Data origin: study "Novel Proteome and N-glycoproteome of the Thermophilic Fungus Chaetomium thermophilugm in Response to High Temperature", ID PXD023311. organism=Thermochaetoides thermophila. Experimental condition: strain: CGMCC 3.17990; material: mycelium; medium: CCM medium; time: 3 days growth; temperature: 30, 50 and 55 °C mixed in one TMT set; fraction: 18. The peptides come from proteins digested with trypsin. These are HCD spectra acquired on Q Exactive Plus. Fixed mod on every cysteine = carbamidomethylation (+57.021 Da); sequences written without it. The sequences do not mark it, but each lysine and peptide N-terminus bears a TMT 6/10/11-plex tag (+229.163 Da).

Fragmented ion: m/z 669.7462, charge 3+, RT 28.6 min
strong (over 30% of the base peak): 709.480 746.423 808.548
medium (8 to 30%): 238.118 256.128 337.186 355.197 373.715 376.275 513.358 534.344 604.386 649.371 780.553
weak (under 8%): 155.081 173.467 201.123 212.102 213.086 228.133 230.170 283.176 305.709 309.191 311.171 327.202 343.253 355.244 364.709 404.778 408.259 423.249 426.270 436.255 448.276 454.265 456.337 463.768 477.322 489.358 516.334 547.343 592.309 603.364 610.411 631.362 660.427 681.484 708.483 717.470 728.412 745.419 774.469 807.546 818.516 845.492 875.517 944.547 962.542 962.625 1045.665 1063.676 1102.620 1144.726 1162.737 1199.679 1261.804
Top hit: LLGPVVPGTVVPN[+0.9840]GTK (0.99)
Mass error: -0.7 ppm | Cleavages seen: 15 of 15 | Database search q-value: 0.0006 | Species: Chaetomium thermophilum | Residues the ladder does not order: none
Assignments: 155.081 GP internal; 201.123 TV internal; 213.086 PN[+0.9840] internal; 230.170 whole tag; 238.118 PGT-H2O internal; 256.128 PGT internal; 343.253 b1; 355.197 VPGT internal; 364.709 y5-H2O++; 373.715 y5++; 376.275 y1; 423.249 y6++; 454.265 PGTVV internal; 456.337 b2; 477.322 y2; 513.358 b3; 516.334 y3-H2O; 534.344 y3; 610.411 b4; 631.362 y4-H2O; 649.371 y4; 681.484 a5; 709.480 b5; 728.412 y5-H2O; 746.423 y5; 780.553 a6; 808.548 b6; 845.492 y6; 962.625 b8; 1045.665 b9-H2O; 1063.676 b9; 1102.620 y9; 1144.726 b10-H2O; 1162.737 b10; 1199.679 y10; 1261.804 b11